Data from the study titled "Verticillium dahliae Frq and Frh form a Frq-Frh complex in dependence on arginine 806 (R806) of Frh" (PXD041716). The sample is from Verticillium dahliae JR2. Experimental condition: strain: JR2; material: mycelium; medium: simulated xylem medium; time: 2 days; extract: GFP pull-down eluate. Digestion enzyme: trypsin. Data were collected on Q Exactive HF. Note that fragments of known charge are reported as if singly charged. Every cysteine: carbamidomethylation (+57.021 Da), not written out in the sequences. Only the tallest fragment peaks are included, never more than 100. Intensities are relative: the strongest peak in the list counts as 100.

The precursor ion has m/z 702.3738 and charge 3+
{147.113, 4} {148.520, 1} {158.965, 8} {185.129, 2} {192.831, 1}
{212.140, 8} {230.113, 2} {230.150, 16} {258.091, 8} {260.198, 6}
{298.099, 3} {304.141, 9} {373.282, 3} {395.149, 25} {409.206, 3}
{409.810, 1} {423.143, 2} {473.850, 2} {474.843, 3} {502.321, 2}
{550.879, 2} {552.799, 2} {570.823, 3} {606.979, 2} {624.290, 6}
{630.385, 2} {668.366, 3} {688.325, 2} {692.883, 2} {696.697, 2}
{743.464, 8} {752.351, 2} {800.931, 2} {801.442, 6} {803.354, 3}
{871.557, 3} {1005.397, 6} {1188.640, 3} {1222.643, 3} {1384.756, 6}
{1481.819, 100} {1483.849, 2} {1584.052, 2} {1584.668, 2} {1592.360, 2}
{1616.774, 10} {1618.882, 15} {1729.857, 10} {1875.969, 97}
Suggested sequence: TKPCHPPVDSDKLQELIK
Conf.: 0.99
Error: +0.4 ppm
Backbone bonds with an ion: 12 of 17
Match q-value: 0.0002
Neutral mass: 2104.100 Da
Termini: one end was not made by the enzyme
Stretches of unproven order: T1-K2, P3-C4, P7-V8, D9-D11
Annotated peaks: 147.113 [y1], 212.140 [b2-H2O], 230.150 [b2], 258.091 [int(PC)], 260.198 [y2], 298.099 [int(CH)], 304.141 [b5-NH3 2+], 373.282 [y3], 395.149 [int(PCH)], 409.206 [int(PPVD)], 502.321 [y4], 624.290 [b5], 630.385 [y5], 688.325 [int(PCHPPV)], 692.883 [y12 2+], 696.697 [precursor-NH3 3+], 743.464 [y6], 800.931 [y14-H2O 2+], 801.442 [y14-NH3 2+], 871.557 [y7], 1188.640 [y10], 1384.756 [y12], 1481.819 [y13], 1618.882 [y14], 1875.969 [y16]